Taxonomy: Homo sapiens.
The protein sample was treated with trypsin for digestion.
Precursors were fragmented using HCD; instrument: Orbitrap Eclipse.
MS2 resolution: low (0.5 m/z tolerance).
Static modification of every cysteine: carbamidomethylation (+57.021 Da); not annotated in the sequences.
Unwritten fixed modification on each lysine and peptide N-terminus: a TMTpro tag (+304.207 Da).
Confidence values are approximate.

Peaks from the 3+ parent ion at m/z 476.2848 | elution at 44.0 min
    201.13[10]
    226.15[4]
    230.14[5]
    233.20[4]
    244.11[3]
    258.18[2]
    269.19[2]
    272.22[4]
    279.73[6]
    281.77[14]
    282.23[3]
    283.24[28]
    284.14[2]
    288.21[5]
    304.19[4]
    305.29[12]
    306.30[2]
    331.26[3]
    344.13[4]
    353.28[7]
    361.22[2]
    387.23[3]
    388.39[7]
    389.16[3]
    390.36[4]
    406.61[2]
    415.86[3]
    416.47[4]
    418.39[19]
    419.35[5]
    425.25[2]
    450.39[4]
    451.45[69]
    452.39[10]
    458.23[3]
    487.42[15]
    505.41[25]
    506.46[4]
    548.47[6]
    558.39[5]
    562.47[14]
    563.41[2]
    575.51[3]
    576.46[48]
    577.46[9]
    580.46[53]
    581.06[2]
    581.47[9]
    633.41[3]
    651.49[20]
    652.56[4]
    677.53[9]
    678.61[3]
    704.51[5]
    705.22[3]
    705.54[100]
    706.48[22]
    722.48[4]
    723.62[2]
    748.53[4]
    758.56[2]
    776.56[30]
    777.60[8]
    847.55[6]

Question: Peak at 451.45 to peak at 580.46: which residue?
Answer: Taking the difference yields 129.01, in agreement with glutamate (E), residue mass 129.04.

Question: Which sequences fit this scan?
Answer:
* LSAEAAEK (0.99)

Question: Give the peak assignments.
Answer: 390.36 [a(1)]; 418.39 [b(1)]; 419.35 [b(1) iso1]; 451.45 [y(1)]; 452.39 [y(1) iso1]; 487.42 [b(2)-H2O]; 505.41 [b(2) or y(7) 2+]; 548.47 [a(3)]; 562.47 [y(2)-H2O]; 576.46 [b(3)]; 577.46 [b(3) iso1]; 580.46 [y(2)]; 651.49 [y(3)]; 652.56 [y(3) iso1]; 677.53 [a(4)]; 705.54 [b(4)]; 706.48 [b(4) iso1]; 722.48 [y(4)]; 723.62 [y(4) iso1]; 758.56 [b(5)-H2O]; 776.56 [b(5)]; 777.60 [b(5) iso1]; 847.55 [b(6)]

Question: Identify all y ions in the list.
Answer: y1, y2, y3 and y4.

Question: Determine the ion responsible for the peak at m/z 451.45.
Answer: Peak m/z 451.45 -> y(1): the last residue (K), charge 1+.